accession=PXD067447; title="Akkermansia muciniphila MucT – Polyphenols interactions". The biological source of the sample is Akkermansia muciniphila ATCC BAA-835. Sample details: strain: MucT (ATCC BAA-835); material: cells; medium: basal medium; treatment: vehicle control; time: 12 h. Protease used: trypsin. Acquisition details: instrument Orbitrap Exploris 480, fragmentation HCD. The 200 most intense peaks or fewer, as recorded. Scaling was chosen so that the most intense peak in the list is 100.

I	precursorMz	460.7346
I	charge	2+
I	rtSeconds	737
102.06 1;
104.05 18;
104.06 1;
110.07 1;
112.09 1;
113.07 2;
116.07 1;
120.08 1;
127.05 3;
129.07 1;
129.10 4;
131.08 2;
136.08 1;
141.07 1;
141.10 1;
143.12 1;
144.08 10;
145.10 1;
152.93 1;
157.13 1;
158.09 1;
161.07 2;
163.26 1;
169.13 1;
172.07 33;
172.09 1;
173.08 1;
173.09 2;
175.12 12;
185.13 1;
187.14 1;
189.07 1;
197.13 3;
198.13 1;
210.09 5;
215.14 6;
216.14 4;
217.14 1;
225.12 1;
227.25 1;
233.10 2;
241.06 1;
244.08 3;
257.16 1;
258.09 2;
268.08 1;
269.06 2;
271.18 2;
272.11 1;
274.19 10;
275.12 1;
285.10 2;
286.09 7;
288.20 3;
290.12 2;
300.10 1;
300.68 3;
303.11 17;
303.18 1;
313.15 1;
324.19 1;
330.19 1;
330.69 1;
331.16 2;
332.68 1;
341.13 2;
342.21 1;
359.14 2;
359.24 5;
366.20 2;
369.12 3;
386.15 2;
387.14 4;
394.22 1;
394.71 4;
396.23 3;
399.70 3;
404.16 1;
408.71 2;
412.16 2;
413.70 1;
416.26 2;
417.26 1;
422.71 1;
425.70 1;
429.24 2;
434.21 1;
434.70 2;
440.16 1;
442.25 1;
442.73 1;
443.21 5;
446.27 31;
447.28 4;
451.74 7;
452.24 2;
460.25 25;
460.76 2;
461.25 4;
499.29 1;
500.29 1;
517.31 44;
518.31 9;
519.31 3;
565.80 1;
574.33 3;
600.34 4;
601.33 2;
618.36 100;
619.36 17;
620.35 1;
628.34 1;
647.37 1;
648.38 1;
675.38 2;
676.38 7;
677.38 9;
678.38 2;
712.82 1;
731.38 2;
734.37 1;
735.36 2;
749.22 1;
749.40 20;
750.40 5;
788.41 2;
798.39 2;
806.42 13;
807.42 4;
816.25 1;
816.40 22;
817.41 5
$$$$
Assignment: NGMTASAIR [99%]
Chemical formula: C36H65N13O13S | Precursor mass error: +0.1 ppm | Organism: Akkermansia muciniphila | Measured neutral mass: 919.455 Da | Order not fixed by the main ion series: none
Peak identities: 618.36 y6, 517.31 y5, 172.07 b2, 446.27 y4, 749.40 y7, 104.05 immonium M, 619.36 y6 iso1, 303.11 b3, 806.42 y8, 175.12 y1, 144.08 a2, 518.31 y5 iso1, 286.09 b3-NH3, 750.40 y7 iso1, 359.24 y3, 387.14 b4-NH3, 600.34 y6-H2O, 807.42 y8 iso1, 447.28 y4 iso1, 394.71 y8-H2O++, 300.68 y6-H2O++, 288.20 y2, 519.31 y5 iso2, 366.20 y7-H2O++, 386.15 b4-H2O, 285.10 b3-H2O, 731.38 y7-H2O, 788.41 y8-H2O, 271.18 y2-NH3, 601.33 y6-NH3, 233.10 int(MT), 331.16 int(TASA), 161.07 int(GM-CO), 290.12 int(GMT), 173.09 int(TA), 145.10 int(TA-CO), 189.07 int(GM), 404.16 b4, 499.29 y5-H2O, 185.13 int(AI), 272.11 int(GMT-H2O), 275.12 a3, 342.21 y3-NH3, 158.09 y1-NH3, 500.29 y5-NH3, 173.08 b2 iso1, 157.13 int(AI-CO), 112.09 immonium R-NH3